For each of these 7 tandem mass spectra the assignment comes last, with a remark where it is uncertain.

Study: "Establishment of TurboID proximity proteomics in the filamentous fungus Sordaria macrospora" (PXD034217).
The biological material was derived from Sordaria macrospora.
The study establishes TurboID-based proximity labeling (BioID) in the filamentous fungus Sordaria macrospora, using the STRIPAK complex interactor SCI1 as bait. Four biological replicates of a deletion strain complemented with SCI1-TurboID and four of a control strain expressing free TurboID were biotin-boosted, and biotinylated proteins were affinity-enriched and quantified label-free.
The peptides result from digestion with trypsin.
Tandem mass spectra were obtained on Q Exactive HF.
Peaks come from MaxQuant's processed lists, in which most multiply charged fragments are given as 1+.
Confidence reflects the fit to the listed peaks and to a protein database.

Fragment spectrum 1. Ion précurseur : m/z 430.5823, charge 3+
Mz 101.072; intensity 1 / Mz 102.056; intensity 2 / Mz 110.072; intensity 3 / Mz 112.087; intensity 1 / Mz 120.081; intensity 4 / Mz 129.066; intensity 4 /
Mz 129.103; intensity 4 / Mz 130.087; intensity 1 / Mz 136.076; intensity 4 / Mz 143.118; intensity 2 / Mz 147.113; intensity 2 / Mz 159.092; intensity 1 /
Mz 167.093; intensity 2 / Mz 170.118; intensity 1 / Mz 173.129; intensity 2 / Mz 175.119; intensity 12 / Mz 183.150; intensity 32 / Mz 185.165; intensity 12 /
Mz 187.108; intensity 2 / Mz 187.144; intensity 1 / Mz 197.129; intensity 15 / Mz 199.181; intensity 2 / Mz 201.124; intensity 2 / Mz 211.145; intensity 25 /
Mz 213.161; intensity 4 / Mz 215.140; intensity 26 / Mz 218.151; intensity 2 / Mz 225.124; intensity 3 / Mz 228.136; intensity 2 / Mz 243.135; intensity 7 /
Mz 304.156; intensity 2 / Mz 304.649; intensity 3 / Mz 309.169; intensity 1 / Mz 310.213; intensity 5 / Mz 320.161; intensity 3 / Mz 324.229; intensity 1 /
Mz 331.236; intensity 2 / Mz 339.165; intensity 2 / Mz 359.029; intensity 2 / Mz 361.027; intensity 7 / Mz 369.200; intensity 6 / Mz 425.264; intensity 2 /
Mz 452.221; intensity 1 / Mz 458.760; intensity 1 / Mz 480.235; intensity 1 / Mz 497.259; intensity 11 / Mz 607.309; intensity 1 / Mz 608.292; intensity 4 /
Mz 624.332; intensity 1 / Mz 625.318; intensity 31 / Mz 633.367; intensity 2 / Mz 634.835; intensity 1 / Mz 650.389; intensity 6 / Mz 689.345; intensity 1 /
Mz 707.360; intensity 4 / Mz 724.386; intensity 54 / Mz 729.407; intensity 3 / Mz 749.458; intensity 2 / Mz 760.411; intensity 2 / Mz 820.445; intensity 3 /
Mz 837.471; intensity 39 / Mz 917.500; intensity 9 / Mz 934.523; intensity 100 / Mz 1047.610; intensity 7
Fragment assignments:
| m/z | ion |
|---|---|
| 175.119 | y1 |
| 369.200 | y2 |
| 497.259 | y3 |
| 625.318 | y4 |
| 724.386 | y5 |
| 837.471 | y6 |
| 934.523 | y7 |
| 1047.610 | y8 |
| 243.135 | b2 |
| 480.235 | y3-NH3 |
| 607.309 | y4-H2O |
| 608.292 | y4-NH3 |
| 304.649 | y4-NH3 2+ |
| 707.360 | y5-NH3 |
| 820.445 | y6-NH3 |
| 917.500 | y7-NH3 |
| 225.124 | b2-H2O |
| 102.056 | a1 |
| 215.140 | a2 |
| 183.150 | int LP-CO |
| 185.165 | int LV-CO |
| 211.145 | int LP |
| 213.161 | int LV |
| 228.136 | int VQ |
| 310.213 | int PLV |
| 324.229 | int ILP |
| 760.411 | int PLVQQH[Carbamidomethyl] |
| 101.072 | imm(Q) |
| 110.072 | imm(H) |
| 112.087 | imm(R-NH3) |
Candidate sequences: {"EILPLVQQH[Carbamidomethyl]R": "fairly confident"}

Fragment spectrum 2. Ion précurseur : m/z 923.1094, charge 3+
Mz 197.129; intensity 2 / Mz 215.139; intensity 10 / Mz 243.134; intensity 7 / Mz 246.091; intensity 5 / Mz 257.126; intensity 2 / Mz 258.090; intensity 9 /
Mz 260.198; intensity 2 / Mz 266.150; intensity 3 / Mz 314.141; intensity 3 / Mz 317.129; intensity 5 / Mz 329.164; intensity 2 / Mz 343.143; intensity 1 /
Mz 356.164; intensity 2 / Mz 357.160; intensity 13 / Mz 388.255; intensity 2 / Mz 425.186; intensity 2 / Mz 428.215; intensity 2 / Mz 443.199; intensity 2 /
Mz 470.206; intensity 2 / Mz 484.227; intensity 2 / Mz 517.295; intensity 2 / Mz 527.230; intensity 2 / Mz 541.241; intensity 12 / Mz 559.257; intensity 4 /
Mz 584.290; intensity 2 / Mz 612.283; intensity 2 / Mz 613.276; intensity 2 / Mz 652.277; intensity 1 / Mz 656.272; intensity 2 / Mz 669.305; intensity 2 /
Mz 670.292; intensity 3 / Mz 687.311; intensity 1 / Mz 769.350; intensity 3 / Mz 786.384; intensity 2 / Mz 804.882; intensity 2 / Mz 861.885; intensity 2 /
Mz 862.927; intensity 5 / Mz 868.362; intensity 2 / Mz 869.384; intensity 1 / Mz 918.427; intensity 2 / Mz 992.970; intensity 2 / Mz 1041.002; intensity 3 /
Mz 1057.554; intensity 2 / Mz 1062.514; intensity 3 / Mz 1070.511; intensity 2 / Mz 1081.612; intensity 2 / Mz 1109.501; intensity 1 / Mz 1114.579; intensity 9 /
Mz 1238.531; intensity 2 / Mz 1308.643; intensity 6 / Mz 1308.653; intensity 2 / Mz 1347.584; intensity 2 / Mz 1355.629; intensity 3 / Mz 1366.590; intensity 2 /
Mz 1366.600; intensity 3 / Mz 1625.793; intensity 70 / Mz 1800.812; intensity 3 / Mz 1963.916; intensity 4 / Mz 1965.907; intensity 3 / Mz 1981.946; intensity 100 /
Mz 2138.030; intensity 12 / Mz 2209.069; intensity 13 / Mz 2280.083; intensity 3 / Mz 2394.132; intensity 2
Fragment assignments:
| m/z | ion |
|---|---|
| 260.198 | y2 |
| 388.255 | y3 |
| 517.295 | y4 |
| 1057.554 | y9 |
| 1114.579 | y10 |
| 1308.653 | y11 |
| 1625.793 | y14 |
| 862.927 | y15 2+ |
| 1981.946 | y17 |
| 1041.002 | y18 2+ |
| 2138.030 | y19 |
| 2209.069 | y20 |
| 2280.083 | y21 |
| 2394.132 | y22 |
| 243.134 | b2 |
| 559.257 | b5 |
| 687.311 | b7 |
| 786.384 | b8 |
| 804.882 | y14-NH3 2+ |
| 1963.916 | y17-H2O |
| 356.164 | b3-H2O |
| 470.206 | b4-H2O |
| 541.241 | b5-H2O |
| 612.283 | b6-H2O |
| 613.276 | b6-NH3 |
| 669.305 | b7-H2O |
| 670.292 | b7-NH3 |
| 769.350 | b8-NH3 |
| 215.139 | a2 |
| 197.129 | int VP |
| 246.091 | int MN |
| 257.126 | int NAA |
| 258.090 | int PC[Carbamidomethyl] |
| 317.129 | int MNA |
| 357.160 | int VPC[Carbamidomethyl] |
Candidate sequences: {"EIMNAAGVPC[Carbamidomethyl]VPGYH[Carbamidomethyl]GPEQSVEQLK": "leaning"}

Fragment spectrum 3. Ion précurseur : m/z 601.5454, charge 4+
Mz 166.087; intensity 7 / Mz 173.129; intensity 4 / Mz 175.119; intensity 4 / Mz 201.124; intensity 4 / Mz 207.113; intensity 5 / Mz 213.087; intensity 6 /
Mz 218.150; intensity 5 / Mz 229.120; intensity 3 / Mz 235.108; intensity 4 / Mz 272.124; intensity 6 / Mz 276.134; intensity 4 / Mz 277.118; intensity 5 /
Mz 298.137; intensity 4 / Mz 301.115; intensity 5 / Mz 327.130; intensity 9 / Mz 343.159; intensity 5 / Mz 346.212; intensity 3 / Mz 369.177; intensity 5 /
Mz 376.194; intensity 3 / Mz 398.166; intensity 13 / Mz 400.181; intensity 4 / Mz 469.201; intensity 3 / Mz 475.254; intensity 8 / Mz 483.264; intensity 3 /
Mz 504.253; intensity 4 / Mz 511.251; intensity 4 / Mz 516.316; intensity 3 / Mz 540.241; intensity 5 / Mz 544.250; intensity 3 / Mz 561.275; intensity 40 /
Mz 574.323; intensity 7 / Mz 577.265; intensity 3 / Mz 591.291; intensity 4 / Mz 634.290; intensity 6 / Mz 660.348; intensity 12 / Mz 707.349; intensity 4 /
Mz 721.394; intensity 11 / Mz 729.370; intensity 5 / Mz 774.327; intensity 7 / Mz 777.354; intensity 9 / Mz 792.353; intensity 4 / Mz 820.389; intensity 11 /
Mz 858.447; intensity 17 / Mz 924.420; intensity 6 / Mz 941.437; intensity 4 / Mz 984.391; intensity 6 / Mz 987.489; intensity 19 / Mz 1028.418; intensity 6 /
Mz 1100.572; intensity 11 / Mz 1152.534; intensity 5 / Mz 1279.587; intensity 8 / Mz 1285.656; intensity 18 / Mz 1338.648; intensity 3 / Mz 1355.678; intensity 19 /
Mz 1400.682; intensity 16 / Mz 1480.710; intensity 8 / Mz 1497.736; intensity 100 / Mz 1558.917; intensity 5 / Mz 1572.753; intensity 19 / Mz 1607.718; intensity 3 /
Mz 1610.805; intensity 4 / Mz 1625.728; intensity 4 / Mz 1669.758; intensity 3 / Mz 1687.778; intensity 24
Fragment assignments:
| m/z | ion |
|---|---|
| 218.150 | y2 |
| 346.212 | y3 |
| 475.254 | y4 |
| 574.323 | y5 |
| 721.394 | y6 |
| 858.447 | y7 |
| 987.489 | y8 |
| 1100.572 | y9 |
| 1285.656 | y11 |
| 1400.682 | y12 |
| 1497.736 | y13 |
| 1610.805 | y14 |
| 301.115 | b4 |
| 400.181 | b5 |
| 634.290 | b7 |
| 792.353 | b9 |
| 201.124 | y2-NH3 |
| 1480.710 | y13-NH3 |
| 207.113 | int AY-CO |
| 213.087 | int PD |
| 229.120 | int VE |
| 235.108 | int AY |
| 272.124 | int N[Deamidated]GV |
| 327.130 | int PDN |
| 343.159 | int AN[Deamidated]GV |
| 398.166 | int PDNA |
| 511.251 | int PDNAI |
Candidate sequences: {"GAN[Deamidated]GVAYASLPDNAIEHFVEQAK via the M+1 peak": "fairly confident"}

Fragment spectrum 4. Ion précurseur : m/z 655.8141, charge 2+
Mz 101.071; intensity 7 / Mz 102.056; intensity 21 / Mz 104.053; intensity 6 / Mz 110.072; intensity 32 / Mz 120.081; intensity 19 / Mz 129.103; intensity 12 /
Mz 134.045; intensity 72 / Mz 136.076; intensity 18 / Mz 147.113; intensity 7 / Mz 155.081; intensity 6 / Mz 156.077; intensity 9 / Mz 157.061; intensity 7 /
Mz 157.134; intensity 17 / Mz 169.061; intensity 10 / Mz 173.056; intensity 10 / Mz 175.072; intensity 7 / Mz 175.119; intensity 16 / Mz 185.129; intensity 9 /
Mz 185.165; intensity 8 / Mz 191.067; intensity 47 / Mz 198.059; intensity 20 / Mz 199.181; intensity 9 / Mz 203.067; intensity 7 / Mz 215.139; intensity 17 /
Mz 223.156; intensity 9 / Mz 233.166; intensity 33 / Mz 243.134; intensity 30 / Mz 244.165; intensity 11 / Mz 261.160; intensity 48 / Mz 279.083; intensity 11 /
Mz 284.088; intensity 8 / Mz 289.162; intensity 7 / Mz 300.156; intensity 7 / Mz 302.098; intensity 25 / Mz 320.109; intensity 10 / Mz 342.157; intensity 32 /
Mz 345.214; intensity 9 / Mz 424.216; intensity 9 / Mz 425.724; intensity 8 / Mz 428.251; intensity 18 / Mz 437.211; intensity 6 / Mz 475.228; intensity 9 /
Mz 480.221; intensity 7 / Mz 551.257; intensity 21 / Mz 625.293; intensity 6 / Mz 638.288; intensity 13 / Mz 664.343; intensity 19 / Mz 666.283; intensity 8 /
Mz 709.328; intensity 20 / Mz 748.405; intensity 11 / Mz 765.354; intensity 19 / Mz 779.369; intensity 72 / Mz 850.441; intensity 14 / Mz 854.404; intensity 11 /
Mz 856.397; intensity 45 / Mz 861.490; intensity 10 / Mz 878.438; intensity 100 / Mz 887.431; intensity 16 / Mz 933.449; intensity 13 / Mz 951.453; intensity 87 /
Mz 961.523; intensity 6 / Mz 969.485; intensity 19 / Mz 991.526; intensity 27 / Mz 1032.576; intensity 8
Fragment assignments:
| m/z | ion |
|---|---|
| 175.119 | y1 |
| 289.162 | y2 |
| 475.228 | y4 |
| 638.288 | y5 |
| 709.328 | y6 |
| 856.397 | y7 |
| 969.485 | y8 |
| 342.157 | b3 |
| 102.056 | imm(E) |
| 110.072 | imm(H) |
| 120.081 | imm(F) |
| 136.076 | imm(Y) |
Candidate sequences: {"FGHIFAYGENR": "confident"}

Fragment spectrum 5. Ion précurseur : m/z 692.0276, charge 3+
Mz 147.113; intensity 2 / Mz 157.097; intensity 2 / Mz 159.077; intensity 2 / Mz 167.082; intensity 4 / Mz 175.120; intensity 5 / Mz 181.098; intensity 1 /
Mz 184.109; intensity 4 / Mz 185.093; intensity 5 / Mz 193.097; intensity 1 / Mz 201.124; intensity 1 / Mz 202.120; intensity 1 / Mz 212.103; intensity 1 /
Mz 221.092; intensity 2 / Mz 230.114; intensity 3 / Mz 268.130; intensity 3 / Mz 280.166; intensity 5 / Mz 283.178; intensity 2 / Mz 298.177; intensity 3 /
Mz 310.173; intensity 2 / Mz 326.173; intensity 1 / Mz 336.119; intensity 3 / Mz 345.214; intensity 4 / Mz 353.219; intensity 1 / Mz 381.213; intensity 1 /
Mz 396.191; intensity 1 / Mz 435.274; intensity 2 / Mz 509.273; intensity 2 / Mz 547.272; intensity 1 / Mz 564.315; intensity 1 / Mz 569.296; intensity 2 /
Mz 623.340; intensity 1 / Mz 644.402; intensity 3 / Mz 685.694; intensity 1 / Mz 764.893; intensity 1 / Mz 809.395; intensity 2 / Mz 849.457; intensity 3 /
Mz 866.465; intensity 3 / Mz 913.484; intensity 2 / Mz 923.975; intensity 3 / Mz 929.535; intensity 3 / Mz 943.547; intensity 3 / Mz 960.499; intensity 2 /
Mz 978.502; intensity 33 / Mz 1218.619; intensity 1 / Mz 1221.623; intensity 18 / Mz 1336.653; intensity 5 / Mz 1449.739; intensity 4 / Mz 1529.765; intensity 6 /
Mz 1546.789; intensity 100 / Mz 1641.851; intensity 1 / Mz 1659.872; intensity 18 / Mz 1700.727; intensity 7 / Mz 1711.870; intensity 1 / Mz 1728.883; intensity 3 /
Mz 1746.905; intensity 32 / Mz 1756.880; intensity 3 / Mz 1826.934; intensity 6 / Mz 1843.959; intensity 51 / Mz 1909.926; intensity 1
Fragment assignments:
| m/z | ion |
|---|---|
| 175.120 | y1 |
| 435.274 | y3 |
| 564.315 | y4 |
| 849.457 | y6 |
| 978.502 | y7 |
| 547.272 | y8 2+ |
| 1221.623 | y9 |
| 1336.653 | y10 |
| 1449.739 | y11 |
| 1546.789 | y12 |
| 1659.872 | y13 |
| 1746.905 | y14 |
| 1843.959 | y15 |
| 230.114 | b3 |
| 960.499 | y7-H2O |
| 1529.765 | y12-NH3 |
| 764.893 | y12-H2O 2+ |
| 1641.851 | y13-H2O |
| 1728.883 | y14-H2O |
| 1826.934 | y15-NH3 |
| 913.484 | y15-H2O 2+ |
| 212.103 | b3-H2O |
| 396.191 | b5-H2O |
| 509.273 | b6-H2O |
| 202.120 | a3 |
| 685.694 | p-H2O 3+ |
| 157.097 | int PS-CO |
| 159.077 | int GT |
| 167.082 | int PS-H2O |
| 185.093 | int PS |
| 201.124 | int SL |
| 280.166 | int PSL-H2O |
| 298.177 | int PSL |
| 326.173 | int PLD |
| 569.296 | int PLDKD |
| 623.340 | int PSLPLD |
Candidate sequences: {"AGTPSLPLDKDEREEFLR via the M+1 peak": "confident"}

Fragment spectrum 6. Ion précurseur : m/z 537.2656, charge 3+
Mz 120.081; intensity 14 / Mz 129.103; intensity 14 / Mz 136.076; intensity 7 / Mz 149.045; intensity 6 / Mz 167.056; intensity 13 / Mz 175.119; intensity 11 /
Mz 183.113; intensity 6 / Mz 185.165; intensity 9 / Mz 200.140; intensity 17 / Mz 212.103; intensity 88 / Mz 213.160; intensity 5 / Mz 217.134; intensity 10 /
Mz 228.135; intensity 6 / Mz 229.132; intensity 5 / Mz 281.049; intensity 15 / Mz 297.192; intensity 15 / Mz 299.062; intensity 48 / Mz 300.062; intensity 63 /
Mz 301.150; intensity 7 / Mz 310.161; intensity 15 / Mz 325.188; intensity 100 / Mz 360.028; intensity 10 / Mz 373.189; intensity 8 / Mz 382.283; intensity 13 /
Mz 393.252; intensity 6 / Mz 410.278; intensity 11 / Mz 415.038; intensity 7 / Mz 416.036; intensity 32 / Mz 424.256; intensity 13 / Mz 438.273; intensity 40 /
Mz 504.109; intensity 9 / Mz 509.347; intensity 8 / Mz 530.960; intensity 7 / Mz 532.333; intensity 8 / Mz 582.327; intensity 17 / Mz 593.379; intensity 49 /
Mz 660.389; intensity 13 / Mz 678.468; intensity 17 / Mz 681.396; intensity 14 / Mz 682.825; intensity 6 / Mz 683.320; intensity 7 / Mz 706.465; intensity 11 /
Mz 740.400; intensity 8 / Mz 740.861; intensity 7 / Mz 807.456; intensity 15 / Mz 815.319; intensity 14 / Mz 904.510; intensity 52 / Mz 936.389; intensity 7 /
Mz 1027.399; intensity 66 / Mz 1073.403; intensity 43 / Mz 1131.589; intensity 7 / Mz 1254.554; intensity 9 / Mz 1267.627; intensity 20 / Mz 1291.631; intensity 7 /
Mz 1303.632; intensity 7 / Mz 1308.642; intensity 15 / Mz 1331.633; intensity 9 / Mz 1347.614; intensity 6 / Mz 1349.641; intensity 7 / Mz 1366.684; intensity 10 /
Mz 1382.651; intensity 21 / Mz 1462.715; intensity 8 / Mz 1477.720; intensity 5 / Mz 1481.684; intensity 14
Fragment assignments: no assignments
Candidate sequences: unidentified

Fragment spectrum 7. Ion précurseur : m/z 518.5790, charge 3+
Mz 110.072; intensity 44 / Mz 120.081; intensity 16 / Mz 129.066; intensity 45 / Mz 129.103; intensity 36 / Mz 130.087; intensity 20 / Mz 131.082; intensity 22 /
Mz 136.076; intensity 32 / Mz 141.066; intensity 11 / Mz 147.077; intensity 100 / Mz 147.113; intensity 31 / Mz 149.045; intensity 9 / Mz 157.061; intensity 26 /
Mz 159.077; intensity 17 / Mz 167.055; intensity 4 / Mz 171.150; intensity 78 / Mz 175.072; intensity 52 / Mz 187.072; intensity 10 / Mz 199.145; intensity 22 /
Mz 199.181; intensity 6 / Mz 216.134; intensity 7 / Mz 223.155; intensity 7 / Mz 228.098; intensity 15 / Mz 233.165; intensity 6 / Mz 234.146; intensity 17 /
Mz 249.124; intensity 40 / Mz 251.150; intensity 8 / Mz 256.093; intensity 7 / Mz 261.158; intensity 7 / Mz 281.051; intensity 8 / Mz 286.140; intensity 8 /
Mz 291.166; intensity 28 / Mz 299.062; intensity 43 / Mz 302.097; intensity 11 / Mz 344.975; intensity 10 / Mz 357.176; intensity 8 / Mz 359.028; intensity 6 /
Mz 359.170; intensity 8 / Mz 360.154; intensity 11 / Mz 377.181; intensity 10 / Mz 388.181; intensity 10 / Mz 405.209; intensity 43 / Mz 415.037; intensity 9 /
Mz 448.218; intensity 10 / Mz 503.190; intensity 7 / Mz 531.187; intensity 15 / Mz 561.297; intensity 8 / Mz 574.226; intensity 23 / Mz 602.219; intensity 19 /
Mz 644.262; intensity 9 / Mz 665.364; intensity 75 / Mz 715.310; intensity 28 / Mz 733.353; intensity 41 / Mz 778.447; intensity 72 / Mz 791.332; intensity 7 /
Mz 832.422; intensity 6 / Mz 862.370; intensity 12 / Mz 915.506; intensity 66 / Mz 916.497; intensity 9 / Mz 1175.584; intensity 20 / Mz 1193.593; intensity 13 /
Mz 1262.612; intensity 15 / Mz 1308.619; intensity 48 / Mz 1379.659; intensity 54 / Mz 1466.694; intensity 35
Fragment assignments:
| m/z | ion |
|---|---|
| 147.113 | y1 |
| 234.146 | y2 |
| 291.166 | y3 |
| 405.209 | y4 |
| 665.364 | y6 |
| 778.447 | y7 |
| 915.506 | y8 |
| 1193.593 | y10 |
| 1308.619 | y11 |
| 1379.659 | y12 |
| 1466.694 | y13 |
| 175.072 | b2 |
| 129.103 | y1-H2O |
| 130.087 | y1-NH3 |
| 216.134 | y2-H2O |
| 388.181 | y4-NH3 |
| 1175.584 | y10-H2O |
| 157.061 | b2-H2O |
| 228.098 | b3-H2O |
| 147.077 | a2 |
| 131.082 | int SA-CO |
| 141.066 | int SA-H2O |
| 159.077 | int SA |
| 187.072 | int AD |
| 223.155 | int HL-CO |
| 233.165 | int LF-CO |
| 251.150 | int HL |
| 261.158 | int LF |
| 302.097 | int ADS[Formyl] |
| 531.187 | int DS[Formyl]YH |
| 110.072 | imm(H) |
| 120.081 | imm(F) |
| 136.076 | imm(Y) |
Candidate sequences: {"SSADS[Formyl]YHLFINGSK": "fairly confident"}